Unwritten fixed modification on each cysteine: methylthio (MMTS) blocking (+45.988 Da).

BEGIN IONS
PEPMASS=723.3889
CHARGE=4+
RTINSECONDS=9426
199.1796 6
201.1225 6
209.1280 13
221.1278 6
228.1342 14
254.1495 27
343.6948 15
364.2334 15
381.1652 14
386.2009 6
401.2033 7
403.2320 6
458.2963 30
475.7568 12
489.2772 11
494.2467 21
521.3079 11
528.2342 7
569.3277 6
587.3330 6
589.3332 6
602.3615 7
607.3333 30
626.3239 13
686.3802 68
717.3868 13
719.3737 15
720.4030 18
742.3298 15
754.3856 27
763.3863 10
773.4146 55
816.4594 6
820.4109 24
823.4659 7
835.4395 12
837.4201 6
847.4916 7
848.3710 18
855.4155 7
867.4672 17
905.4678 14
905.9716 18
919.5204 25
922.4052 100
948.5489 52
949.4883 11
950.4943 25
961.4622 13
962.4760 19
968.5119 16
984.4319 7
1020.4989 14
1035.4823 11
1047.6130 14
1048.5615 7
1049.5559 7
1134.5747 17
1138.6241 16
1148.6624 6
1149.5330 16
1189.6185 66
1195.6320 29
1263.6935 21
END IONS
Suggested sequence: LLHFDQLTLGINSGSVFEGFKEPTLK [almost certain]
Elemental formula: C134H208N32O39
Mass error: -0.4 ppm
Protein match: Polyphosphatidylinositol phosphatase INP53 (INP53, Q12271)
Position in protein: 773-798
Protein's organism: Saccharomyces cerevisiae
Observed mass: 2889.526 Da
Marked peaks: {"a2": 199.1796, "b3": 364.2334, "y4": 458.2963, "b8-H2O++": 475.7568, "y5-H2O": 569.3277, "y5": 587.3330, "b5": 626.3239, "b6": 754.3856, "y14++": 763.3863, "y15++": 820.4109, "b7": 867.4672, "y17++": 905.4678, "y17++ 13C": 905.9716, "y8": 919.5204, "b8-H2O": 950.4943, "b8": 968.5119, "y9": 1048.5615, "y9 13C": 1049.5559, "b10": 1138.6241, "y10": 1195.6320}

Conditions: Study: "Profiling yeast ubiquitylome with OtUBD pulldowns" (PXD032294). The sample was obtained from Saccharomyces cerevisiae. Sample conditions: material: whole cell lysate, affinity pulldown eluate; medium: YPD; time: mid-exponential phase. Proteins were digested with trypsin. The measurements were made on Q Exactive.